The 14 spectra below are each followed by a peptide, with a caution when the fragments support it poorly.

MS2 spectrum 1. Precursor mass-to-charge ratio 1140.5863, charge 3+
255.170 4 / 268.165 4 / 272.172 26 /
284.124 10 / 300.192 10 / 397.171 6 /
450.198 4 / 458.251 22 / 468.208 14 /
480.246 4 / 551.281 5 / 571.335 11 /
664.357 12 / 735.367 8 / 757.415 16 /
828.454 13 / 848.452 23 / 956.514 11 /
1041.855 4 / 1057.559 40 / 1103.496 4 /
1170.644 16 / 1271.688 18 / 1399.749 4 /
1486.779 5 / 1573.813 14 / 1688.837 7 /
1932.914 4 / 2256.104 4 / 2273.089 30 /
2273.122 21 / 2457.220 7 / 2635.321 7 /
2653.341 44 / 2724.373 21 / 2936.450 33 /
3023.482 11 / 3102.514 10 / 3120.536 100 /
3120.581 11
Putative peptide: SVIPSPDAPVALPTKEEDSSQTITQAWLWPR
Match probability: 0.99
Cleavage: one end was not made by the enzyme
Assigned peaks:
  272.172 y2
  458.251 y3
  571.335 y4
  757.415 y5
  828.454 y6
  956.514 y7
  1057.559 y8
  1170.644 y9
  1271.688 y10
  1399.749 y11
  1486.779 y12
  1573.813 y13
  1688.837 y14
  2273.122 y19
  2457.220 y21
  2653.341 y23
  2724.373 y24
  3023.482 y27
  3120.581 y28
  300.192 b3
  2256.104 y19-NH3
  268.165 APV internal
  284.124 PDA internal
  397.171 PSPD internal
  468.208 PSPDA internal
  480.246 PDAPV internal
  551.281 PDAPVA internal

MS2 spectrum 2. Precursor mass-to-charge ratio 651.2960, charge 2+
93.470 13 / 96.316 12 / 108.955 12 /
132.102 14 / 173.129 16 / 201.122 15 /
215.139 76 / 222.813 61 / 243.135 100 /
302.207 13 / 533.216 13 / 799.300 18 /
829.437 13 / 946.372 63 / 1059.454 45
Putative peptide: LELFGTGDAEDL and a sodium ion in place of a proton (+21.982 Da), position not fixed by the fragments
Match probability: 0.40
Assigned peaks:
  132.102 y1
  799.300 y8
  946.372 y9
  1059.454 y10
  243.135 b2
  215.139 a2

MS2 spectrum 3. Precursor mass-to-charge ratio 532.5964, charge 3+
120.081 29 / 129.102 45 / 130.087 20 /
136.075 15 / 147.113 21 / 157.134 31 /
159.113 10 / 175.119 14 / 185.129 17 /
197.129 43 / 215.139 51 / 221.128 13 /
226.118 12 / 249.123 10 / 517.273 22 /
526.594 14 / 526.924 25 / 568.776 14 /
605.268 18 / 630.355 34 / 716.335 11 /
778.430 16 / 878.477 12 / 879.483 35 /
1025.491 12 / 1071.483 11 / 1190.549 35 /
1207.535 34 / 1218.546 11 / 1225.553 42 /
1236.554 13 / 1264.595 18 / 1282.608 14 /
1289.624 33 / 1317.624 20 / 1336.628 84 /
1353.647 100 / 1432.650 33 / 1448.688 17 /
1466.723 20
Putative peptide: none found

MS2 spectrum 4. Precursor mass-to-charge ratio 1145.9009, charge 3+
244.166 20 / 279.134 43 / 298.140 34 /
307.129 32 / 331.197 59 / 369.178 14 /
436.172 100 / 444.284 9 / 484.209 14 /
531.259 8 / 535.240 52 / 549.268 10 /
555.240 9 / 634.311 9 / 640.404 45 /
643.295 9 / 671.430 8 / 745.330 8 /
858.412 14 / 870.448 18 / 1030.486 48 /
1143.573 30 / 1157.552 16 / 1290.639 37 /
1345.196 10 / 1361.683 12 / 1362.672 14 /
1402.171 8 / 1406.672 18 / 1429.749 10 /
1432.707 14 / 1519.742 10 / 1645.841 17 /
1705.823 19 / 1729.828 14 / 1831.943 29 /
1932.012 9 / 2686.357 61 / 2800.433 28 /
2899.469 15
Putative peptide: IGNYTPWAEFNIIADPEAAAFLC(cam)DDPVISPK via the M+1 peak
Match probability: 0.90
Assigned peaks:
  244.166 y2
  331.197 y3
  444.284 y4
  640.404 y6
  870.448 y8
  1030.486 y9
  1143.573 y10
  1290.639 y11
  1361.683 y12
  1432.707 y13
  1729.828 y16
  549.268 b5
  1406.672 b12
  1519.742 b13
  1705.823 b15
  531.259 b5-H2O
  298.140 PEA internal
  369.178 PEAA internal
  745.330 PWAEFN internal

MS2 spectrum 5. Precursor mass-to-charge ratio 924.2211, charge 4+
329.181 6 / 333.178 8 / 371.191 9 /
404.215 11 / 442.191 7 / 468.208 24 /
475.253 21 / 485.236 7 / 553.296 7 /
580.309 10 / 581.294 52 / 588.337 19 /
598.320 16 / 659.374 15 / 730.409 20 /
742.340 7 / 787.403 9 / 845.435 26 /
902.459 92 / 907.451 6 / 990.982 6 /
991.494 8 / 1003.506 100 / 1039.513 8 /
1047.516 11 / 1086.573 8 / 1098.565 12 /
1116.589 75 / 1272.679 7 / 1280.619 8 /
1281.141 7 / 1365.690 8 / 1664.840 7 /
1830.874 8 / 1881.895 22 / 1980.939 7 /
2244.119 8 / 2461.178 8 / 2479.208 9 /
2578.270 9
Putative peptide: QLENLPTQN(deam)GDKPVKDAIIADC(cam)GVLTGDAALAADAK
Match probability: 0.85
Assigned peaks:
  333.178 y3
  404.215 y4
  475.253 y5
  588.337 y6
  659.374 y7
  730.409 y8
  845.435 y9
  902.459 y10
  1003.506 y11
  1116.589 y12
  1272.679 y14
  371.191 b3
  485.236 b4
  598.320 b5
  1039.513 b9
  2479.208 b23
  2578.270 b24
  1098.565 y12-H2O
  468.208 b4-NH3
  580.309 b5-H2O
  581.294 b5-NH3
  907.451 b8-NH3
  2461.178 b23-H2O
  1281.141 b24-NH3++
  442.191 PTQN(deam) internal

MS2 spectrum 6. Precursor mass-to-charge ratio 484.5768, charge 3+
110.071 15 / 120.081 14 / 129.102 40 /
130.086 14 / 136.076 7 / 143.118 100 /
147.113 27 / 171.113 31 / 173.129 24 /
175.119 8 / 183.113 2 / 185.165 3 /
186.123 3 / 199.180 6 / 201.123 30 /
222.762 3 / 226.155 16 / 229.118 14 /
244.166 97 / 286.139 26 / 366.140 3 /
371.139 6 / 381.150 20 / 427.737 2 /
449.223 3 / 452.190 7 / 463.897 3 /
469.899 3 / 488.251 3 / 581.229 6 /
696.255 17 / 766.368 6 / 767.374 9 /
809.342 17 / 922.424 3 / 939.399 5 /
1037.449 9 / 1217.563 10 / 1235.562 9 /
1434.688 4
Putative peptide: GLDLIDEAHAGDPK via the M+1 peak
Match probability: 0.75
Assigned peaks:
  147.113 y1
  244.166 y2
  171.113 b2
  286.139 b3
  129.102 y1-H2O
  130.086 y1-NH3
  226.155 y2-H2O
  143.118 a2
  201.123 LD-CO internal
  229.118 LD internal
  381.150 HAGD internal
  110.071 Imm-H

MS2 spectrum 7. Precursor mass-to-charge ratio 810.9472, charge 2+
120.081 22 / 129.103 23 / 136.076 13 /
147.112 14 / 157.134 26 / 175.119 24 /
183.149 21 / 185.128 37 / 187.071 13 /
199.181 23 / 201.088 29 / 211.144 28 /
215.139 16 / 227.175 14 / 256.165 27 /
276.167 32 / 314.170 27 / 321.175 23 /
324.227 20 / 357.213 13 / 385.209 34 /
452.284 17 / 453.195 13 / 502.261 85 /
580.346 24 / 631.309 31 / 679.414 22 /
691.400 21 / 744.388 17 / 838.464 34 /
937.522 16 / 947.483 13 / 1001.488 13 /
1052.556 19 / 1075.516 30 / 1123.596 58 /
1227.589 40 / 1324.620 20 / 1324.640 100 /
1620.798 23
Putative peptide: ALAEIADVFGTLVSSK
Match probability: 0.99
Cleavage: one end was not made by the enzyme
Assigned peaks:
  147.112 y1
  321.175 y3
  691.400 y7
  838.464 y8
  937.522 y9
  1052.556 y10
  1123.596 y11
  185.128 b2
  256.165 b3
  385.209 b4
  129.103 y1-H2O
  157.134 a2
  357.213 a4
  314.170 LAE internal
  120.081 Imm-F

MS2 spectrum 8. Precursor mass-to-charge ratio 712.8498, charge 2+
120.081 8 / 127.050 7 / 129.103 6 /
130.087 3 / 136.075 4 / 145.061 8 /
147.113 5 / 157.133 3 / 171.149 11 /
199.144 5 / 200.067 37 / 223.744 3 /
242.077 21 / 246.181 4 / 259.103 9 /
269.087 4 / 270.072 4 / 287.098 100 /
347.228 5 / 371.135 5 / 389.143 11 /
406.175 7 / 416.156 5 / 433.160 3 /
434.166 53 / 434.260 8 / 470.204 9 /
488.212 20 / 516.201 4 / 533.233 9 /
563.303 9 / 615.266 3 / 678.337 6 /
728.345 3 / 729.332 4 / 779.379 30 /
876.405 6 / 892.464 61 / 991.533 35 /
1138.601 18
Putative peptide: (cam)-DNFVITDESTVK
Match probability: 0.40
Lower-ranked matches: D(cam)NFVITDESTVK (0.20)
Assigned peaks, taking the likeliest candidate:
  147.113 y1
  246.181 y2
  347.228 y3
  434.260 y4
  563.303 y5
  779.379 y7
  892.464 y8
  991.533 y9
  1138.601 y10
  287.098 b2
  434.166 b3
  533.233 b4
  129.103 y1-H2O
  130.087 y1-NH3
  269.087 b2-H2O
  270.072 b2-NH3
  416.156 b3-H2O
  145.061 a1
  259.103 a2
  406.175 a3
  120.081 Imm-F

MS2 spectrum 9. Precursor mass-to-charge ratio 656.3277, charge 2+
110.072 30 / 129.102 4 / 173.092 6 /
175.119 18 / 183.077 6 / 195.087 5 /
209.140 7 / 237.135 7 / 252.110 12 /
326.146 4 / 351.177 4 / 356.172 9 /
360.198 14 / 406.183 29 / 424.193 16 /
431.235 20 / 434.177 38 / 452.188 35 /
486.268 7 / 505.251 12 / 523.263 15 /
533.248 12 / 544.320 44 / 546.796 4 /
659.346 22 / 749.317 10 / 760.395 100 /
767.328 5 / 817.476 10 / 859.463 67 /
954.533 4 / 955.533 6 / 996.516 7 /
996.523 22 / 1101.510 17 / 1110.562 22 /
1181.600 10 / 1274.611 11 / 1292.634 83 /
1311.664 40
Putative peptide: EAGGHVTDIAGQR via the M+1 peak
Match probability: 0.99
Assigned peaks:
  175.119 y1
  360.198 y3
  431.235 y4
  544.320 y5
  659.346 y6
  760.395 y7
  859.463 y8
  996.523 y9
  1110.562 y11
  1181.600 y12
  452.188 b5
  767.328 b8
  183.077 b2-H2O
  434.177 b5-H2O
  533.248 b6-H2O
  749.317 b8-H2O
  173.092 a2
  424.193 a5
  195.087 GH internal
  209.140 HV-CO internal
  237.135 HV internal
  252.110 GGH internal
  351.177 GGHV internal
  110.072 Imm-H

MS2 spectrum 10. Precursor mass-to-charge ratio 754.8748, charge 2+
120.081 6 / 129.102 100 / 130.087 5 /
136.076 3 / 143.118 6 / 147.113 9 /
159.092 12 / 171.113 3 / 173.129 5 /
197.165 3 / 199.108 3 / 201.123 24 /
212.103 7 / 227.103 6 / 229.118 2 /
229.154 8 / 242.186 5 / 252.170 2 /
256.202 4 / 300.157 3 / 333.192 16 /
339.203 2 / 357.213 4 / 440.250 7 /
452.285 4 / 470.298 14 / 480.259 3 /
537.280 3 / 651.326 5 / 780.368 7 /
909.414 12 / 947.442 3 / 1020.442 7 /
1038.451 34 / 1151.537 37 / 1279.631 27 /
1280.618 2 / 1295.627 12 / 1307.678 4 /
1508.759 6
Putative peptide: DIKIEEENGFWK via the M+1 peak
Match probability: 0.99
Assigned peaks:
  147.113 y1
  333.192 y2
  480.259 y3
  537.280 y4
  651.326 y5
  780.368 y6
  909.414 y7
  1038.451 y8
  1151.537 y9
  1279.631 y10
  229.118 b2
  357.213 b3
  470.298 b4
  129.102 y1-H2O
  130.087 y1-NH3
  1020.442 y8-H2O
  339.203 b3-H2O
  452.285 b4-H2O
  201.123 a2
  242.186 IK internal
  120.081 Imm-F
  159.092 Imm-W

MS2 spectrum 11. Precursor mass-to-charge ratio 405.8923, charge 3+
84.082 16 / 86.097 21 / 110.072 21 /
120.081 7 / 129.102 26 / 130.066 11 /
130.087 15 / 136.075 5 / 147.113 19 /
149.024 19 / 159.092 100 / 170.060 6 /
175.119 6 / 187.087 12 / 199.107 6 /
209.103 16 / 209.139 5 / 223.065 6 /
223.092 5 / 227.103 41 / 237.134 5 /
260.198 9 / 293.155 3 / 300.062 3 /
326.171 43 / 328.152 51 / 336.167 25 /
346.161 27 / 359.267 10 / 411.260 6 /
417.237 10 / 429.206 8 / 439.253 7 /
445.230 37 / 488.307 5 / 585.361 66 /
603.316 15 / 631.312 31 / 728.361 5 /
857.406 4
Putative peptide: HAHVWPEVLK
Match probability: 0.99
Cleavage: one end was not made by the enzyme
Assigned peaks:
  147.113 y1
  260.198 y2
  359.267 y3
  488.307 y4
  585.361 y5
  209.103 b2
  346.161 b3
  445.230 b4
  631.312 b5
  728.361 b6
  857.406 b7
  429.206 b7++
  129.102 y1-H2O
  130.087 y1-NH3
  328.152 b3-H2O
  417.237 a4
  603.316 a5
  199.107 PE-CO internal
  209.139 HV-CO internal
  227.103 PE internal
  237.134 HV internal
  326.171 PEV internal
  439.253 PEVL internal
  84.082 Imm-K-NH3
  86.097 Imm-L/I
  110.072 Imm-H
  159.092 Imm-W

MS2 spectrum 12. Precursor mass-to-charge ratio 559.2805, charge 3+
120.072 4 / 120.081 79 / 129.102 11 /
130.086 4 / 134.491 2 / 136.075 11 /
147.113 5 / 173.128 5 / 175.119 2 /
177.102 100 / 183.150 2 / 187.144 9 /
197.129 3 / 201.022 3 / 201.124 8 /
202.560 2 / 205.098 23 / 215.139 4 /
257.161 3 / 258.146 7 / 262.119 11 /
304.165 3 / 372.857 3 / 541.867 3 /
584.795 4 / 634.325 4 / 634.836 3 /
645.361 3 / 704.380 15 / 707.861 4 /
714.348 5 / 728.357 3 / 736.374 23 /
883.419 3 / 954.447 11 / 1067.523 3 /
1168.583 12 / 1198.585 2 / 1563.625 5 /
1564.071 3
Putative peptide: GFGFVTLASEELQQK plus a sodium ion in place of a proton (+21.982 Da), site not determined
Match probability: 0.90
Assigned peaks:
  147.113 y1
  645.361 y5
  883.419 y7
  954.447 y8
  1067.523 y9
  1168.583 y10
  584.795 y10++
  634.325 y11++
  707.861 y12++
  736.374 y13++
  205.098 b2
  262.119 b3
  129.102 y1-H2O
  130.086 y1-NH3
  257.161 y2-H2O
  258.146 y2-NH3
  704.380 b7-H2O
  177.102 a2
  173.128 VT-CO internal
  187.144 TL-CO internal
  197.129 TL-H2O internal
  201.124 VT internal
  215.139 TL internal
  304.165 GFV internal
  120.081 Imm-F

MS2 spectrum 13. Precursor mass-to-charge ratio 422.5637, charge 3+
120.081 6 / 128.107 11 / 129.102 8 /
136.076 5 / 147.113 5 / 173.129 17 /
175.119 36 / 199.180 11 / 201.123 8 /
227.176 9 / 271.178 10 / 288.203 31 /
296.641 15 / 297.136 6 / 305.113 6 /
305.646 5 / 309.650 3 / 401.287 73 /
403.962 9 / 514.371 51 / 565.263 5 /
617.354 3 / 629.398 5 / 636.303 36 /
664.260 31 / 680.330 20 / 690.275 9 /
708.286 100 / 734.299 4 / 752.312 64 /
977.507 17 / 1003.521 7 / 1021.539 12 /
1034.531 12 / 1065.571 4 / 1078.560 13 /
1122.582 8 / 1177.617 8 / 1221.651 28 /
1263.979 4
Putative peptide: VTPTVTDIIIR, carrying a calcium ion in place of two protons (+37.947 Da) at an undetermined site
Match probability: 0.90
Assigned peaks:
  175.119 y1
  288.203 y2
  401.287 y3
  514.371 y4
  1065.571 y9
  201.123 b2
  752.312 b7
  271.178 y2-NH3
  734.299 b7-H2O
  173.129 a2
  199.180 II-CO internal
  227.176 II internal

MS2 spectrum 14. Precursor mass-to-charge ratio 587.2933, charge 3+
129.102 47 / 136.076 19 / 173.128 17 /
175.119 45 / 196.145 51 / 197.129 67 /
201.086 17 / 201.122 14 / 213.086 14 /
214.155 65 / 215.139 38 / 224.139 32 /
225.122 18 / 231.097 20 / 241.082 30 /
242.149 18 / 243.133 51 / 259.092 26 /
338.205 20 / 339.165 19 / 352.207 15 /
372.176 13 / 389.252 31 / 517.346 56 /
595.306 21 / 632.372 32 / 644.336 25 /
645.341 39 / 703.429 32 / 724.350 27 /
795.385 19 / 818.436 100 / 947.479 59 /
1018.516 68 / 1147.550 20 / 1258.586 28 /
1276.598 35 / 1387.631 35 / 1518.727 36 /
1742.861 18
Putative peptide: QLLEEEAEDADKTLR
Match probability: 0.99
Cleavage: one end was not made by the enzyme
Assigned peaks:
  175.119 y1
  389.252 y3
  517.346 y4
  632.372 y5
  352.207 y6++
  818.436 y7
  947.479 y8
  1018.516 y9
  1147.550 y10
  1276.598 y11
  1518.727 y13
  242.149 b2
  1258.586 y11-H2O
  1387.631 y12-H2O
  224.139 b2-H2O
  225.122 b2-NH3
  338.205 b3-NH3
  595.306 b5-H2O
  724.350 b6-H2O
  795.385 b7-H2O
  214.155 a2
  197.129 TL-H2O internal
  201.086 EA internal
  215.139 TL internal
  231.097 EE-CO internal
  241.082 EE-H2O internal
  243.133 LE internal
  259.092 EE internal
  372.176 LEE internal

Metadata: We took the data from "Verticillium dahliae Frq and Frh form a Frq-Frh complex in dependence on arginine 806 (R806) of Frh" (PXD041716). The sample was prepared from Verticillium dahliae JR2. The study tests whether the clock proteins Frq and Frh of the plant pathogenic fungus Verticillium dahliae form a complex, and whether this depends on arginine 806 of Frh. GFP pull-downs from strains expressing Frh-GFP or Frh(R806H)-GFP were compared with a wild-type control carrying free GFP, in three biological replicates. enzyme=trypsin. The spectra were recorded on Q Exactive HF. Processing: isotope clusters collapsed and converted to charge 1; other peaks left as measured.